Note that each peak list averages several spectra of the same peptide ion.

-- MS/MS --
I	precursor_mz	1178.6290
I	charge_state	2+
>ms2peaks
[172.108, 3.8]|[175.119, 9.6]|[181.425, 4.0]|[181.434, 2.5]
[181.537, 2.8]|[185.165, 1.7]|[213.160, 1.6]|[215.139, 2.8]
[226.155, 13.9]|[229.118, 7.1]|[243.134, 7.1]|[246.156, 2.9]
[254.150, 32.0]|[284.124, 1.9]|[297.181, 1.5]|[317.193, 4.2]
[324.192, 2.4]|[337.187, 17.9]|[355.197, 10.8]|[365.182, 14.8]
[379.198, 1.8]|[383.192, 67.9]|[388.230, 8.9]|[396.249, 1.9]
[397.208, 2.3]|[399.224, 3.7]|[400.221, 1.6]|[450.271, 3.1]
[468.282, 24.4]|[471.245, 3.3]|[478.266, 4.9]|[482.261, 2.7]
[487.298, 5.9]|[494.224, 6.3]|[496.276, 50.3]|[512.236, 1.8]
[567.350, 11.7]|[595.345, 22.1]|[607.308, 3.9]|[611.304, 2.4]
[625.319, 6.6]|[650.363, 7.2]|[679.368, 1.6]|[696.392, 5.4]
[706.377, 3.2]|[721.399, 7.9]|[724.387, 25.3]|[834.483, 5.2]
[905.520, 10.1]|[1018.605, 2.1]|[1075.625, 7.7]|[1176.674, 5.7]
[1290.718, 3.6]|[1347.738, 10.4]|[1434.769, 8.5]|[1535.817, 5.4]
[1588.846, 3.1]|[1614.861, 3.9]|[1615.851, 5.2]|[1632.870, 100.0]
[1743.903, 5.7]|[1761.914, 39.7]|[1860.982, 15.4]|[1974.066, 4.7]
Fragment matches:
175.119,y1
246.156,y2
317.193,y3
388.230,y4
487.298,y5
650.363,y6
721.399,y7
834.483,y8
905.520,y9
1018.605,y10
1075.625,y11
1176.674,y12
1290.718,y13
1347.738,y14
1434.769,y15
1535.817,y16
1632.870,y17
1761.914,y18
1860.982,y19
1974.066,y20
254.150,b3
383.192,b4
496.276,b5
595.345,b6
724.387,b7
1614.861,y17-H2O
1615.851,y17-NH3
1743.903,y18-H2O
365.182,b4-H2O
478.266,b5-H2O
706.377,b7-H2O
226.155,a3
355.197,a4
468.282,a5
567.350,a6
696.392,a7
185.165,internal LV-CO
213.160,internal LV
215.139,internal EL-CO
229.118,internal VE
243.134,internal EL
399.224,internal GVEL
471.245,internal ELVE
400.221,internal GVEL isotope
Ranking:
- PGVELVEPTSGNTGIALAYVAAAR | very high
Share of listed intensity explained: 89%
Bond coverage: 21 of 23
Protein match: Cysteine synthase A (cysK, P0ABK5)
Species: Escherichia coli

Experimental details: Sample organism: Escherichia coli. Fragmentation | HCD.